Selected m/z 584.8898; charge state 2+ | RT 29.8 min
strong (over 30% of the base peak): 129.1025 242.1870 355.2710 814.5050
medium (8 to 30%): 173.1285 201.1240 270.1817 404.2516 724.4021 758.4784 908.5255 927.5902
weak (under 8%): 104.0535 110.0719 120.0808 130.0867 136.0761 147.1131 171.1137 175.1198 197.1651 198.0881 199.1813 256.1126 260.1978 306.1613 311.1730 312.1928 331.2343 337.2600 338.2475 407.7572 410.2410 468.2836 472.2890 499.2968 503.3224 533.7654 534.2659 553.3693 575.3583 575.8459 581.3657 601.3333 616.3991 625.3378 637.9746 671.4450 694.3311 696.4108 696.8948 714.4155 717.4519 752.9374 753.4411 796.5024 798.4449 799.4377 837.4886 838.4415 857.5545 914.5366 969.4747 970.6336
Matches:
1. LKIPTLVGLSK | 98%
Modified residues: none; Formula: C55H101N13O14; Calculated mass: 1167.7591 Da; Explained intensity: 67%; Cleavages seen: 7 of 10; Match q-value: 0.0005; Taxon: Methanococcus maripaludis; Neutral mass: 1167.765 Da; Residues the ladder does not order: L1-K2, G8-S10
Assignments: 147.1131 -> y1, 404.2516 -> y4, 503.3224 -> y5, 616.3991 -> y6, 717.4519 -> y7, 814.5050 -> y8, 407.7572 -> y8++, 927.5902 -> y9, 242.1870 -> b2, 355.2710 -> b3, 553.3693 -> b5, 129.1025 -> y1-H2O, 130.0867 -> y1-NH3, 337.2600 -> b3-H2O, 338.2475 -> b3-NH3, 171.1137 -> internal GL, 173.1285 -> internal LS-CO, 201.1240 -> internal LS, 270.1817 -> internal LVG, 312.1928 -> internal IPT, 468.2836 -> internal PTLVG, 581.3657 -> internal PTLVGL

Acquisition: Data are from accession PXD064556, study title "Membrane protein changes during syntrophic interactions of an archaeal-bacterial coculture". The study covers Nitratidesulfovibrio vulgaris str. Hildenborough and Methanococcus maripaludis S2. Recorded for this sample: treatment: monoculture; material: whole cells; medium: CCMA medium, anaerobic, 37 °C; time: stationary phase. The proteins had been digested by trypsin. Note that the data were acquired on Orbitrap Exploris 480 with HCD fragmentation.